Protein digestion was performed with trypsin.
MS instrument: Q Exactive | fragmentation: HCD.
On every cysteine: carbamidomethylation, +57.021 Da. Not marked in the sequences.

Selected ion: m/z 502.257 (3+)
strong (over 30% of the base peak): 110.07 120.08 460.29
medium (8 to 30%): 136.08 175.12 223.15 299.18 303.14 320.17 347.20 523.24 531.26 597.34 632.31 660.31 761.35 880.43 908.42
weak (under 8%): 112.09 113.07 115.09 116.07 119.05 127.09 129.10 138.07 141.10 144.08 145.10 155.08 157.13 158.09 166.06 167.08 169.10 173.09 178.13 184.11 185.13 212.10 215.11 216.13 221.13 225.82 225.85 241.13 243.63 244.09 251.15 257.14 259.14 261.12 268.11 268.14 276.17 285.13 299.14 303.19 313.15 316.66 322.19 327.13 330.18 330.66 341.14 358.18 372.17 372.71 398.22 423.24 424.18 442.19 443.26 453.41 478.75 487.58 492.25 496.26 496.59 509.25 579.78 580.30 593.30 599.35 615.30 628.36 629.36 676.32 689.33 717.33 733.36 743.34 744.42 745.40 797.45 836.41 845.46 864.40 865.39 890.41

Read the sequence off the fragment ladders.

Precursor m/z 502.257 at 3+ works out to 1503.749 Da neutral mass.

y series, read from the C-terminus, starting from water plus a proton (19.018):
y1 175.12: +156.10 = R
y2 276.17: +101.05 = T
y3 347.20: +71.03 = A
y4 460.29: +113.09 = L/I
y5 597.34: +137.05 = H
y6 744.42: +147.08 = F
y7 845.46: +101.04 = T
From the end of the y ladder to the whole peptide (MH+): 659.30 = an unread stretch

b ladder from the N-terminus, baseline proton = 1.007:
b2 320.17: +319.16 = possibly R + Y (order not shown)
b4 531.26: +211.09 = possibly N + P (order not shown)
b5 660.31: +129.05 = E
b6 761.35: +101.04 = T
b7 908.42: +147.07 = F

These steps get as far as [319.16][211.09]ETFHLATR, leaving the gaps open. L stands for leucine or isoleucine, which have the same mass.

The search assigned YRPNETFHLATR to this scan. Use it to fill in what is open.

The gap of 319.16 is YR, calculated 319.164.
The gap of 211.09 is PN, calculated 211.096.
Total: 1503.758 Da calculated, 1503.749 Da from the precursor.

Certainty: 99%
Assigned peaks: 110.07 -> imm(H), 112.09 -> imm(R-NH3), 120.08 -> imm(F), 136.08 -> imm(Y), 145.10 -> internal AT-CO, 155.08 -> internal AT-H2O, 157.13 -> internal LA-CO, 158.09 -> y1-NH3, 173.09 -> internal AT, 175.12 -> y1, 184.11 -> internal PN-CO, 185.13 -> internal LA, 212.10 -> internal PN, 223.15 -> internal HL-CO, 244.09 -> internal NE, 251.15 -> internal HL, 257.14 -> internal FH-CO, 259.14 -> y2-NH3, 276.17 -> y2, 285.13 -> internal FH, 299.18 -> y5 2+, 303.14 -> b2-NH3, 320.17 -> b2, 322.19 -> internal HLA, 330.18 -> y3-NH3, 330.66 -> b5 2+, 341.14 -> internal PNE, 347.20 -> y3, 372.17 -> b6-H2O 2+, 372.71 -> y6 2+, 423.24 -> y7 2+, 442.19 -> internal PNET, 443.26 -> y4-NH3, 460.29 -> y4, 478.75 -> y8-H2O 2+, 496.26 -> p-H2O 3+, 496.59 -> p-H2O 3+ 13C, 523.24 -> b8 2+, 531.26 -> b4, 579.78 -> b9 2+, 593.30 -> y10 2+, 597.34 -> y5, 615.30 -> b10 2+, 632.31 -> a5, 660.31 -> b5, 733.36 -> a6, 743.34 -> b6-H2O, 744.42 -> y6, 761.35 -> b6, 845.46 -> y7, 880.43 -> a7, 890.41 -> b7-H2O, 908.42 -> b7